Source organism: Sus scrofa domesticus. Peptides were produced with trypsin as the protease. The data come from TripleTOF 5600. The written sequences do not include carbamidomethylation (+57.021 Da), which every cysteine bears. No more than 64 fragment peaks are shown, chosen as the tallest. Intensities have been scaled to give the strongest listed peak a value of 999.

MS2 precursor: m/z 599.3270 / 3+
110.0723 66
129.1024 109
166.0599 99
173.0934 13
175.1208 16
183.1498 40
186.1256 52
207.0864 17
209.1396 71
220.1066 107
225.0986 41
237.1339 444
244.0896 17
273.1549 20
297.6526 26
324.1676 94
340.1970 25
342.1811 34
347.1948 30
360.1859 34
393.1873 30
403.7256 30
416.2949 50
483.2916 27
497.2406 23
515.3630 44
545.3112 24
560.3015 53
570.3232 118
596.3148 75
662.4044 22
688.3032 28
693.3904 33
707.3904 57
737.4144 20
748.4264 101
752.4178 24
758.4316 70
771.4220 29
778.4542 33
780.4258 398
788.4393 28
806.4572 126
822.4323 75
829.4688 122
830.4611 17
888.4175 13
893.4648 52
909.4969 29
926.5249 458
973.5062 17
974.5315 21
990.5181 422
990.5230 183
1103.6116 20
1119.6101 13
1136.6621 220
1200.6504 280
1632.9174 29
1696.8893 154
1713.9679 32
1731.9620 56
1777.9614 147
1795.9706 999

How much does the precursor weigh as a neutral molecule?
It comes to 1794.959 Da, via (m/z − 1.00728) × 3.

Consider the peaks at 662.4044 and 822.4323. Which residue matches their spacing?
With a residue mass of 160.0306, cysteine (C) with carbamidomethylation matches the gap of 160.0279.

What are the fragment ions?
175.1208 y1 +R
416.2949 y3 +LK
515.3630 y4 +V
662.4044 y5 +M(ox)
822.4323 y6 +C
893.4648 y7 +A
990.5230 y8 +P
1103.6116 y9 +I
1200.6504 y10 +P
693.3904 y12(2+) +GK
780.4258 y14(2+) +SS
1696.8893 y15 +H
237.1339 b2 +VH
324.1676 b3 +S
596.3148 b6 +SGK
806.4572 b8 +PI
403.7256 b8(2+)
974.5315 b10 +PA
758.4316 y6-CH4SO
829.4688 y7-CH4SO
926.5249 y8-CH4SO
973.5062 y8-NH3
1136.6621 y10-CH4SO
748.4264 y14-CH4SO(2+)
771.4220 y14-H2O(2+)
393.1873 b4-H2O
788.4393 b8-H2O
209.1396 a2
778.4542 a8
1795.9706 p
273.1549 int. SGK
360.1859 int. SSGK
110.0723 imm(H)

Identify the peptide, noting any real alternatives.
1) VHSSGKPIPACM(ox)VLKR [very strong, 99%]

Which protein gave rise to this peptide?
A-kinase anchoring protein 4 (AKAP4, A0A286ZWH7), residues 360 to 375.

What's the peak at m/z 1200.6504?
mz=1200.6504; ion=y10; description=the last 10 residues (PIPACMVLKR), charge 1+

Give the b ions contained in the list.
b2, b3, b6, b8 and b10.